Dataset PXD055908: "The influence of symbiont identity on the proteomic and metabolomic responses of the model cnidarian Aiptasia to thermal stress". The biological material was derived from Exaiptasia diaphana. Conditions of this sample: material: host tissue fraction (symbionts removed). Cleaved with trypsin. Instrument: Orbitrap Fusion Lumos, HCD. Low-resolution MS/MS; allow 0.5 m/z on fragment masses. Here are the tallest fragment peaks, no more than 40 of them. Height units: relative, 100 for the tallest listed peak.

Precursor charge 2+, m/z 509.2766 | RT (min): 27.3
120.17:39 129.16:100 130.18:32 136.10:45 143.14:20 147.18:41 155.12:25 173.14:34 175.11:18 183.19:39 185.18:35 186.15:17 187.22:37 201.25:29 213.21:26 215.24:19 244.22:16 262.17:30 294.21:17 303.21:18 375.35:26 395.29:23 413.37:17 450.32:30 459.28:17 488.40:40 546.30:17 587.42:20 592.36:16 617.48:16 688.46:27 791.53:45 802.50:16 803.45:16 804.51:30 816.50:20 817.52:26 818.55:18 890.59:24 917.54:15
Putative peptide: EAETVLLDK (confidence 99%)
Monoisotopic mass: 1016.5390 Da; Error: -0.3 ppm; Bond coverage: 7 of 8
Explained peaks: 147.18 y1; 262.17 y2; 375.35 y3; 488.40 y4; 587.42 y5; 294.21 y5²⁺; 688.46 y6; 817.52 y7; 201.25 b2; 129.16 y1-H2O; 244.22 y2-H2O; 183.19 b2-H2O; 173.14 a2; 818.55 y7 13C